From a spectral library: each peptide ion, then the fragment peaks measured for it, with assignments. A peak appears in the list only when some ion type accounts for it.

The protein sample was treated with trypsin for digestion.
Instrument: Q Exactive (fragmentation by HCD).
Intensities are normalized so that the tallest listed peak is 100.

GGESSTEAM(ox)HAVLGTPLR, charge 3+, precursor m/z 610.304
175.120;62% y1 | 187.072;24% internal GE | 217.082;22% internal ES |
244.093;45% b3 | 385.256;24% y3 | 482.295;20% y9^2 |
543.326;78% y5 | 591.332;25% y11^2 | 655.851;27% y12^2 |
656.418;74% y6 | 706.371;68% y13^2 | 717.888;27% y14-64^2 |
749.889;61% y14^2 | 755.480;48% y7 | 761.406;44% y15-64^2 |
793.401;100% y15^2 | 826.520;36% y8 | 963.580;20% y9
Posterior probability: 99%